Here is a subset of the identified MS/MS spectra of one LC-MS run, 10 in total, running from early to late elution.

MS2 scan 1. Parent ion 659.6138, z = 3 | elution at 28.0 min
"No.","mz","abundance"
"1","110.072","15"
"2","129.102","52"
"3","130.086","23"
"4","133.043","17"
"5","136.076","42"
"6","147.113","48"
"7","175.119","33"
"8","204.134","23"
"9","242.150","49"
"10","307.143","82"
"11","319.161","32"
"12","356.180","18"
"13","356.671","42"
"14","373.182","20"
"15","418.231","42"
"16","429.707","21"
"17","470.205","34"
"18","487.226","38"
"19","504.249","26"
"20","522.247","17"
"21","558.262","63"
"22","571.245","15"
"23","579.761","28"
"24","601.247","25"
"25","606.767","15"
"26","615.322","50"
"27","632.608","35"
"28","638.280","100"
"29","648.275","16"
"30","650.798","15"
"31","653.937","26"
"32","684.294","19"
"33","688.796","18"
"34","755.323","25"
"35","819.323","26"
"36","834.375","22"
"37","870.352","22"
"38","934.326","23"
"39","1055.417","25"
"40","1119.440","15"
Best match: RSENKNEGQDAM(ox)MYC(cam)K [very high, 98%]
Observed mass: 1975.820 Da
Peak annotations:
* 129.102 = y1-H2O
* 130.086 = y1-NH3
* 133.043 = immonium C(cam)
* 136.076 = immonium Y
* 147.113 = y1
* 307.143 = y2
* 356.180 = b6-H2O 2+
* 356.671 = b6-NH3 2+
* 373.182 = b3
* 429.707 = b7 2+
* 470.205 = y3
* 487.226 = b4
* 522.247 = b9 2+
* 571.245 = b10-NH3 2+
* 579.761 = b10 2+
* 601.247 = y4
* 606.767 = b11-NH3 2+
* 615.322 = b5
* 638.280 = precursor-CH4SO 3+
* 653.937 = precursor-NH3 3+
* 688.796 = b12 2+
* 755.323 = y6-CH4SO
* 819.323 = y6
* 870.352 = y7-CH4SO

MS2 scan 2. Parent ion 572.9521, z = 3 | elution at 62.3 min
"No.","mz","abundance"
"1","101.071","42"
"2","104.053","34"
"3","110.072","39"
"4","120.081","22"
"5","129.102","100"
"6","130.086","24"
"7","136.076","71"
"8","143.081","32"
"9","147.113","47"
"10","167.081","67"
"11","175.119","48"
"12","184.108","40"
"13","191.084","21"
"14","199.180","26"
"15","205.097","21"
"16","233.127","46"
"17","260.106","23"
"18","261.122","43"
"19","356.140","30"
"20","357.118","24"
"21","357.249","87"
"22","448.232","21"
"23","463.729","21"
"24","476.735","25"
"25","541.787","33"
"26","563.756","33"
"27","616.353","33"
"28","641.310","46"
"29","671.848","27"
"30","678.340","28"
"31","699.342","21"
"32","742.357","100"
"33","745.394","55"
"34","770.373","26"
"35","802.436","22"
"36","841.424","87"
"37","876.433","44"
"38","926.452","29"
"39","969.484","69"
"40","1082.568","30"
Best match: AKQQDGAAAMEMQPLK [high, 90%]
Observed mass: 1715.834 Da
Peak annotations:
* 101.071 = immonium Q
* 104.053 = immonium M
* 129.102 = y1-H2O
* 130.086 = y1-NH3
* 147.113 = y1
* 357.249 = y3
* 616.353 = y5
* 699.342 = b7
* 745.394 = y6
* 770.373 = b8
* 841.424 = b9
* 876.433 = y7

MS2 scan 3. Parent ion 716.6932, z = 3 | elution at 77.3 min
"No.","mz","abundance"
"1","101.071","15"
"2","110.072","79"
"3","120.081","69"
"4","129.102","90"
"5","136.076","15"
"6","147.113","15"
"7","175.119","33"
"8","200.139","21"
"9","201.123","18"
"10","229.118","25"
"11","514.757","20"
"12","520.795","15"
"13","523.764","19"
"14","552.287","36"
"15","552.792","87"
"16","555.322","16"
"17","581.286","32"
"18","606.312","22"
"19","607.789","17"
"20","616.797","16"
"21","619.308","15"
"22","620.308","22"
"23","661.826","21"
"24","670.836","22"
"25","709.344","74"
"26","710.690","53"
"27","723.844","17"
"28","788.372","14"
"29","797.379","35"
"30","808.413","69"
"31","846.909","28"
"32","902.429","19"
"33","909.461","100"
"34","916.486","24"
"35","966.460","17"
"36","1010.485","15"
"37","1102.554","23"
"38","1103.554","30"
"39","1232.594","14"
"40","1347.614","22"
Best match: KAQQVFVDEGHTVQFVC(cam)R [very high, 99%]
Observed mass: 2147.058 Da
Peak annotations:
* 101.071 = immonium Q
* 110.072 = immonium H
* 120.081 = immonium F
* 175.119 = y1
* 200.139 = b2
* 201.123 = int TV
* 514.757 = b9-NH3 2+
* 523.764 = y8 2+
* 555.322 = b5
* 581.286 = y4
* 607.789 = y10-H2O 2+
* 616.797 = y10 2+
* 620.308 = b11 2+
* 661.826 = b12-H2O 2+
* 670.836 = b12 2+
* 709.344 = y5
* 710.690 = precursor-H2O 3+
* 723.844 = y12 2+
* 788.372 = y13-H2O 2+
* 797.379 = y13 2+
* 808.413 = y6
* 846.909 = y14 2+
* 902.429 = y15-NH3 2+
* 909.461 = y7
* 916.486 = b8
* 966.460 = y16-NH3 2+
* 1010.485 = y17 2+
* 1102.554 = b10
* 1103.554 = y9
* 1232.594 = y10
* 1347.614 = y11

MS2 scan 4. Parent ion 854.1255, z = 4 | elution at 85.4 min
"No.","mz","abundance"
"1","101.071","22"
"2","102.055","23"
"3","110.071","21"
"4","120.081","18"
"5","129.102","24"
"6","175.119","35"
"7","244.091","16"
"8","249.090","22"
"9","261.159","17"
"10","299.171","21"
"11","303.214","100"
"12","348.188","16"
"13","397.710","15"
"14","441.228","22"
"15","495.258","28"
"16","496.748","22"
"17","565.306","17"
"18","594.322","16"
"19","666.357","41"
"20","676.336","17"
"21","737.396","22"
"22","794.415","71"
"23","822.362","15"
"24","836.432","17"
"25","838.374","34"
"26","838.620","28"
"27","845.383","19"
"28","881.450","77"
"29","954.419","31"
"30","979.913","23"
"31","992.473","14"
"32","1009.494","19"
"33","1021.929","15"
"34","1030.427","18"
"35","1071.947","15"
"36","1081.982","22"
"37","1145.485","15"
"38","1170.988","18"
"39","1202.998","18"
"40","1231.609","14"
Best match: M(ox)TVAHM(ox)WFDNQIHEADTTEDQSGATFDKR [very high, 99%]
Observed mass: 3412.473 Da
Peak annotations:
* 101.071 = immonium Q
* 102.055 = immonium E
* 110.071 = immonium H
* 120.081 = immonium F
* 175.119 = y1
* 244.091 = int DQ
* 249.090 = b2
* 303.214 = y2
* 397.710 = y7 2+
* 441.228 = y8 2+
* 496.748 = y9-NH3 2+
* 565.306 = y4
* 666.357 = y5
* 737.396 = y6
* 794.415 = y7
* 822.362 = b13 2+
* 881.450 = y8
* 954.419 = y17 2+
* 979.913 = b16 2+
* 992.473 = y9-NH3
* 1009.494 = y9
* 1021.929 = b17-NH3 2+
* 1030.427 = b17 2+
* 1071.947 = b18-H2O 2+
* 1145.485 = b19 2+
* 1202.998 = b20 2+

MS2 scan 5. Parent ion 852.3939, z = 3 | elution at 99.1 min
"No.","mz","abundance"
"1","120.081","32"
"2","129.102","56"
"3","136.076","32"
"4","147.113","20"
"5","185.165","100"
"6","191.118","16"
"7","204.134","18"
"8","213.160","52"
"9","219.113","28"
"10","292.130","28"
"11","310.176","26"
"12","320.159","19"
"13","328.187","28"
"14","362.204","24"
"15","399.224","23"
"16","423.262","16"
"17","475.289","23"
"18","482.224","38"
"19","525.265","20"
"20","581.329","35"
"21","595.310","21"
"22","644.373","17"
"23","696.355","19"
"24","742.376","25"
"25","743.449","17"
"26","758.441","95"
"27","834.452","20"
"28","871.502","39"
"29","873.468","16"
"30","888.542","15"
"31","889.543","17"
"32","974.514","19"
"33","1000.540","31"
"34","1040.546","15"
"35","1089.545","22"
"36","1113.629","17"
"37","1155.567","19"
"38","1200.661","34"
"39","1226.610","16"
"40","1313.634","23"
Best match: LVDAIC(cam)DKMSDSMDTDPSVLGASK [high, 90%]
Observed mass: 2554.160 Da
Peak annotations:
* 129.102 = y1-H2O
* 147.113 = y1
* 185.165 = a2
* 213.160 = b2
* 310.176 = b3-H2O
* 328.187 = b3
* 362.204 = y4
* 399.224 = b4
* 475.289 = y5
* 758.441 = y8
* 873.468 = y9
* 974.514 = y10
* 1089.545 = y11

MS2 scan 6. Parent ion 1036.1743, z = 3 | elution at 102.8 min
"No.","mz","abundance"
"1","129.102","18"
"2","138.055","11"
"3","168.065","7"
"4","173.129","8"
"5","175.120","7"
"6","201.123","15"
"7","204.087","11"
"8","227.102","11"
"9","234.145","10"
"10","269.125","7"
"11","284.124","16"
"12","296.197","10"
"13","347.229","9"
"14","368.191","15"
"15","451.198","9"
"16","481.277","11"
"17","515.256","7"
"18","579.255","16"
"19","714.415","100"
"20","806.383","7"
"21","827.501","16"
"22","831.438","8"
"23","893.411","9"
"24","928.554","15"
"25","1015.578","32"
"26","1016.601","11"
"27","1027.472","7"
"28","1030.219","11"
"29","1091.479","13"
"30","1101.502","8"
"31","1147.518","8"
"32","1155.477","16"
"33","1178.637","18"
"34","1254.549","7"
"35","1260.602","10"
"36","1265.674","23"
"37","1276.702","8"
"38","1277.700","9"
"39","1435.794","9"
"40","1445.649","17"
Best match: ISLNDDEEEKGTNPEGLSYSTLPGNVISK [high, 90%]
Observed mass: 3105.501 Da
Peak annotations:
* 129.102 = y1-H2O
* 173.129 = a2
* 201.123 = b2
* 227.102 = int PE
* 234.145 = y2
* 269.125 = int PGN
* 284.124 = int PEG
* 296.197 = b3-H2O
* 347.229 = y3
* 368.191 = int PGNV
* 481.277 = int PGNVI
* 714.415 = y7
* 827.501 = y8
* 831.438 = y16 2+
* 928.554 = y9
* 1015.578 = y10
* 1178.637 = y11
* 1265.674 = y12
* 1435.794 = y14
* 1445.649 = b13

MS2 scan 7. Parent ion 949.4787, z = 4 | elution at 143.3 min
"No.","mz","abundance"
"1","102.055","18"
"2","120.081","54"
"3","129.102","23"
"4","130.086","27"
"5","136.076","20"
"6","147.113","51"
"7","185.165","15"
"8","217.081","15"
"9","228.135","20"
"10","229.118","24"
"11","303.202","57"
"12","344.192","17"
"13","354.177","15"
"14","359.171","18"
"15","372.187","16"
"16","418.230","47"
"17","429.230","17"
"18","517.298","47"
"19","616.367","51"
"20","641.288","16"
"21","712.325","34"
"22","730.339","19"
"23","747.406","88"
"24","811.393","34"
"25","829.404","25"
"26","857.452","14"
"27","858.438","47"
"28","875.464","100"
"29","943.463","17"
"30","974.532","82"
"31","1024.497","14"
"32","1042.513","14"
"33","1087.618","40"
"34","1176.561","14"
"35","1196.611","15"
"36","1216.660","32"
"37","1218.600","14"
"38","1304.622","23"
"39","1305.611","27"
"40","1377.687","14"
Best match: GTGGVDTAAVGGVFDVSNADRLGFSEVELVQMVVDGVK [high, 90%]
Observed mass: 3793.886 Da
Peak annotations:
* 102.055 = immonium E
* 120.081 = immonium F
* 129.102 = y1-H2O
* 130.086 = y1-NH3
* 147.113 = y1
* 217.081 = int DT
* 228.135 = int VQ
* 229.118 = int EV
* 303.202 = y3
* 344.192 = a5
* 354.177 = b5-H2O
* 372.187 = b5
* 418.230 = y4
* 429.230 = y8-H2O 2+
* 517.298 = y5
* 616.367 = y6
* 641.288 = b8-H2O
* 712.325 = b9-H2O
* 730.339 = b9
* 747.406 = y7
* 811.393 = b10-H2O
* 829.404 = b10
* 857.452 = y8-H2O
* 858.438 = y8-NH3
* 875.464 = y8
* 974.532 = y9
* 1024.497 = b13-H2O
* 1042.513 = b13
* 1087.618 = y10
* 1196.611 = y22 2+
* 1216.660 = y11
* 1304.622 = b15

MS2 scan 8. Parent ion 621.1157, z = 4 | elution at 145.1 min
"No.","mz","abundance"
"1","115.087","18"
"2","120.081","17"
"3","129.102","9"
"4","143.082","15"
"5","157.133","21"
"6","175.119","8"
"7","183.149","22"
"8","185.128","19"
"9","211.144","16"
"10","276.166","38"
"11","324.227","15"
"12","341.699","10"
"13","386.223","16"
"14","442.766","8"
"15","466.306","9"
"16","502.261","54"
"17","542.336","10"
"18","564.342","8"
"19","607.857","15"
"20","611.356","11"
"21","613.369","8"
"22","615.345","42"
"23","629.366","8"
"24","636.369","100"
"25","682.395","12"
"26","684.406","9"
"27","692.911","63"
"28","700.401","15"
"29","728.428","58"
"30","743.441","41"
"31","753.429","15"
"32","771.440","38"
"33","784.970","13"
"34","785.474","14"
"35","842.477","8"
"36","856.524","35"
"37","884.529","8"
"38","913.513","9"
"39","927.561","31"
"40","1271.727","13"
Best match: AAPILFASAALALGSSLALKLPETR [very high, 99%]
Observed mass: 2480.434 Da
Peak annotations:
* 115.087 = a2
* 120.081 = immonium F
* 143.082 = b2
* 157.133 = int AL-CO
* 175.119 = y1
* 183.149 = int PI-CO
* 185.128 = int AL
* 211.144 = int PI
* 276.166 = y2
* 324.227 = int PIL
* 466.306 = b5
* 502.261 = y4
* 542.336 = int PILFA
* 564.342 = y10 2+
* 607.857 = y11 2+
* 613.369 = b6
* 615.345 = y5
* 629.366 = int PILFAS
* 636.369 = y12 2+
* 684.406 = b7
* 692.911 = y13 2+
* 728.428 = y14 2+
* 743.441 = y6
* 753.429 = b8-H2O
* 771.440 = b8
* 784.970 = y15 2+
* 785.474 = y15 2+ isotope
* 842.477 = b9
* 856.524 = y7
* 913.513 = b10
* 927.561 = y8
* 1271.727 = y12

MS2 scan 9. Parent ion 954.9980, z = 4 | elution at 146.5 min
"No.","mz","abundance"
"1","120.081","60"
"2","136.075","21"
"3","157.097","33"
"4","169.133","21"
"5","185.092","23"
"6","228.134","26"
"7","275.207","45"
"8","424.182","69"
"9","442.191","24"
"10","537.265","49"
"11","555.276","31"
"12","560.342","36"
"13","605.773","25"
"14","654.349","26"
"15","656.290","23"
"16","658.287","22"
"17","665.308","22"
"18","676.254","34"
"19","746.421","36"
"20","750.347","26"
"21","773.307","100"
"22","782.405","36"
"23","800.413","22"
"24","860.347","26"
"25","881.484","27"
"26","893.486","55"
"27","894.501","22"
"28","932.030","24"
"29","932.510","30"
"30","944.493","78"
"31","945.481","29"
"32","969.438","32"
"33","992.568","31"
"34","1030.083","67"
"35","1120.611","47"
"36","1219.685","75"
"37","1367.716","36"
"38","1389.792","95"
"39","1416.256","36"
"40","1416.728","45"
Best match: EGSVSIVGAVSPPGGDFSDPVTSATLGIVQVFWGLDKK [high, 90%]
Observed mass: 3815.963 Da
Peak annotations:
* 120.081 = immonium F
* 157.097 = int VG
* 185.092 = int SP
* 228.134 = int VQ
* 275.207 = y2
* 424.182 = int PPGGD
* 442.191 = b5-H2O
* 555.276 = b6-H2O
* 560.342 = y5
* 654.349 = b7-H2O
* 746.421 = y6
* 782.405 = b9-H2O
* 800.413 = b9
* 881.484 = y16 2+
* 893.486 = y7
* 932.030 = y17 2+
* 944.493 = y27 3+
* 992.568 = y8
* 1030.083 = y19 2+
* 1120.611 = y9
* 1219.685 = y10
* 1367.716 = y26 2+
* 1389.792 = y12
* 1416.256 = y27 2+

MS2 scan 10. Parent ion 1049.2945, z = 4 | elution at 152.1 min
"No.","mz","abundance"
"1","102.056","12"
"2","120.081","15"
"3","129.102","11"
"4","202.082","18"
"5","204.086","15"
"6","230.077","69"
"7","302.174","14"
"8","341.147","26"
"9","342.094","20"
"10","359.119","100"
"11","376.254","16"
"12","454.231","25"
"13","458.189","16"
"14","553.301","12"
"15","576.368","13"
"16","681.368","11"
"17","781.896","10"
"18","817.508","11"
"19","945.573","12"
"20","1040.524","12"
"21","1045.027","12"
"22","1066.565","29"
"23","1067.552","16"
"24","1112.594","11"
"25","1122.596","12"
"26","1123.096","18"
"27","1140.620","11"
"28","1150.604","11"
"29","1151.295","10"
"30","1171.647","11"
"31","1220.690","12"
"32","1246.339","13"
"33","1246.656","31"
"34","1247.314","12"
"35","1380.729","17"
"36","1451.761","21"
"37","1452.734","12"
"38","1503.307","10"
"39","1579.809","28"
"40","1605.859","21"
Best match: NDEVSSLDAFLDLIRNLFPENLVQAC(cam)FQQIQTVTKK [high, 90%]
Observed mass: 4193.149 Da
Peak annotations:
* 102.056 = immonium E
* 120.081 = immonium F
* 129.102 = y1-H2O
* 202.082 = a2
* 230.077 = b2
* 341.147 = int PEN
* 342.094 = b3-NH3
* 359.119 = b3
* 376.254 = y3
* 454.231 = int PENL
* 458.189 = b4
* 553.301 = int PENLV
* 576.368 = y5
* 781.896 = y13-NH3 2+
* 817.508 = y7
* 945.573 = y8
* 1045.027 = precursor-NH3 4+
* 1066.565 = y18 2+
* 1150.604 = y29 3+
* 1220.690 = y10
* 1246.339 = y32 3+
* 1380.729 = y11
* 1451.761 = y12
* 1579.809 = y13

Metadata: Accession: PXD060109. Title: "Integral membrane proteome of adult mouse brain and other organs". The sample under study is from Mus musculus. The sample: genotype: wild type; material: forebrain; extract: integral membrane fraction (carbonate-extracted); time: adult. Digestion enzyme: trypsin.